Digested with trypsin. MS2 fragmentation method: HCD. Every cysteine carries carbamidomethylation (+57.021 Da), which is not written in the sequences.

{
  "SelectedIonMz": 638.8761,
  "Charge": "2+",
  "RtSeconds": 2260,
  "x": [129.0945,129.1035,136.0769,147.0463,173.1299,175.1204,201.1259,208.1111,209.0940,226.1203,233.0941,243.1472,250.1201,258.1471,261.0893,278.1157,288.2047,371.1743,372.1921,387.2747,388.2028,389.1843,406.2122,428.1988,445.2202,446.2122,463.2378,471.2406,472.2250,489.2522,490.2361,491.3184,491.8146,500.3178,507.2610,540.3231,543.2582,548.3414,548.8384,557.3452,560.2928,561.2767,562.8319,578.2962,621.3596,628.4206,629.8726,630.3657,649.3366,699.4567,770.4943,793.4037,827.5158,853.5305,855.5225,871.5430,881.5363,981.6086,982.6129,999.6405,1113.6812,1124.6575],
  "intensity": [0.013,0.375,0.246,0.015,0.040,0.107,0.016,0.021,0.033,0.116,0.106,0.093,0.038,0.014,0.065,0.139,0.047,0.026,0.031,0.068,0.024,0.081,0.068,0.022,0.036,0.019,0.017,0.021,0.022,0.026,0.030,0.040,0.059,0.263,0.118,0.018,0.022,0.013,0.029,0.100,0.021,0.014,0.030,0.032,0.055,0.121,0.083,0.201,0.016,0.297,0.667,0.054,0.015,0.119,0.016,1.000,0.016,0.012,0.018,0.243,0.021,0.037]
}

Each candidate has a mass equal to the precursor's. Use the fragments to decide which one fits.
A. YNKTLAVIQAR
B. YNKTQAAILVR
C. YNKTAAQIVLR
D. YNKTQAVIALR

Candidate C: YNKTAAQIVLR. Per candidate, the matched b and y ions number 10 for A, 11 for B, 16 for C and 11 for D.

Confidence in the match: 0.99
Peak annotations: 175.1204: y1 +R | 288.2047: y2 +L | 387.2747: y3 +V | 628.4206: y5 +QI | 699.4567: y6 +A | 770.4943: y7 +A | 871.5430: y8 +T | 999.6405: y9 +K | 500.3178: y9^2 | 1113.6812: y10 +N | 557.3452: y10^2 | 278.1157: b2 +YN | 406.2122: b3 +K | 507.2610: b4 +T | 578.2962: b5 +A | 649.3366: b6 +A | 853.5305: y8-H2O | 982.6129: y9-NH3 | 491.3184: y9-H2O^2 | 491.8146: y9-NH3^2 | 548.3414: y10-H2O^2 | 261.0893: b2-NH3 | 388.2028: b3-H2O | 389.1843: b3-NH3 | 489.2522: b4-H2O | 490.2361: b4-NH3 | 560.2928: b5-H2O | 561.2767: b5-NH3 | 250.1201: a2 | 629.8726: precursor-H2O^2 | 630.3657: precursor-NH3^2 | 243.1472: int. NK | 372.1921: int. TAAQ | 136.0769: immonium Y